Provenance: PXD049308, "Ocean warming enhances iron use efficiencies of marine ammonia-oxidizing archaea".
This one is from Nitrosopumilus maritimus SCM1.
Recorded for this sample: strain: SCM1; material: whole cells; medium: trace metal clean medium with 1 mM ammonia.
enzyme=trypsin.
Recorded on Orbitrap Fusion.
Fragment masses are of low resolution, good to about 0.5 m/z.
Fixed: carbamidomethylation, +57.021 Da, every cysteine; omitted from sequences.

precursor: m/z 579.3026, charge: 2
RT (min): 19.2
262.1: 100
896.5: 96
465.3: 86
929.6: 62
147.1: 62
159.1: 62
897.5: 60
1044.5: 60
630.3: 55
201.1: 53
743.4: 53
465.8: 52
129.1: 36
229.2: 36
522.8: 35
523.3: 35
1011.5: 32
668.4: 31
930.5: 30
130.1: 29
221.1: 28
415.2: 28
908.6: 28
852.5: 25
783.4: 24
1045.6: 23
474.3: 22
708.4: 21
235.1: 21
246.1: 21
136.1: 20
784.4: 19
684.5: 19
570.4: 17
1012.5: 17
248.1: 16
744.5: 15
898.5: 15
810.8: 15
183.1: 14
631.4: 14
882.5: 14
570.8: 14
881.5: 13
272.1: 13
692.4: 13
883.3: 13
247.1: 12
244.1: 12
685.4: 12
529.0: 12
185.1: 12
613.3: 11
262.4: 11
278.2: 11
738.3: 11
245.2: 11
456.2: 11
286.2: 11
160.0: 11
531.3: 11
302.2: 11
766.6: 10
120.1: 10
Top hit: LDWIRPDDK [confident]
Molecular formula: C52H80N14O16 | Monoisotopic mass: 1156.5877 Da | Backbone bonds with an ion: 7 of 8 | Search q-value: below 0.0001 | Source protein: DNA-directed RNA polymerase subunit beta (Nmar_0347, A9A459) | Residues: 327-335
Fragment ions:
  129.1 y1-H2O
  147.1 y1
  159.1 immonium W
  201.1 a2
  229.2 b2
  244.1 y2-H2O
  262.1 y2
  415.2 b3
  465.3 y7(2+)
  474.3 y4
  522.8 y8(2+)
  570.4 precursor-H2O(2+)
  613.3 y5-NH3
  630.3 y5
  631.4 y5 13C
  684.5 b5
  743.4 y6
  744.5 y6 13C
  896.5 b7
  897.5 b7 13C
  929.6 y7
  930.5 y7 13C
  1011.5 b8
  1012.5 b8 13C
  1044.5 y8
  1045.6 y8 13C